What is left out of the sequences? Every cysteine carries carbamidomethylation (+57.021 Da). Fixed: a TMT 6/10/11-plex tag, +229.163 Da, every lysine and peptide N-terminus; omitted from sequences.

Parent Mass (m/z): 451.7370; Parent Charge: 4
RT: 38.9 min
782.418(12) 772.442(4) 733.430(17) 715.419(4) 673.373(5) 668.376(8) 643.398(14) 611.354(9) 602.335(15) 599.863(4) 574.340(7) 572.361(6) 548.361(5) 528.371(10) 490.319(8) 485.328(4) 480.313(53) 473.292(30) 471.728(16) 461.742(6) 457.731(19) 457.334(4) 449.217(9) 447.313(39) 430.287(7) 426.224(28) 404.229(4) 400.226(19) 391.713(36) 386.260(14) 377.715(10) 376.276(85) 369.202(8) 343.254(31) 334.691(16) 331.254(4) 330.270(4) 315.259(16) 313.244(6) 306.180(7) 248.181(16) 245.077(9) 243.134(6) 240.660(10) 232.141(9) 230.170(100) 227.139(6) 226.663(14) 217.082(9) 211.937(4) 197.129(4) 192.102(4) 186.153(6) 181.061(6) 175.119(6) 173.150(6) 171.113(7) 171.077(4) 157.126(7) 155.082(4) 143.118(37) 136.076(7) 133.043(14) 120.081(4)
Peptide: IHMGNCAENTAK
Confidence in the match: firm, 99%
Formula: C69[13C]8H128N20[15N]2O23S2 | Calculated mass: 1802.9173 Da | Share of listed intensity explained: 52% | Bond coverage: 9 of 11 | Organism: Mus musculus | Residues the ladder does not order: A7-N9
Peaks accounted for: 376.28 y1 | 447.31 y2 | 548.36 y3 | 343.25 b1 | 480.31 b2 | 240.66 b2^2 | 611.35 b3 | 306.18 b3^2 | 668.38 b4 | 334.69 b4^2 | 782.42 b5 | 391.71 b5^2 | 471.73 b6^2 | 430.29 y2-NH3 | 315.26 a1 | 133.04 imm(C(cam)) | 230.17 tag ion

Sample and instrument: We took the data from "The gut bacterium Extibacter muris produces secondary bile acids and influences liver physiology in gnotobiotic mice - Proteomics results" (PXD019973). Organism: Mus musculus. Conditions of this sample: material: liver. Peptides were produced with trypsin as the protease. Run on Q Exactive HF.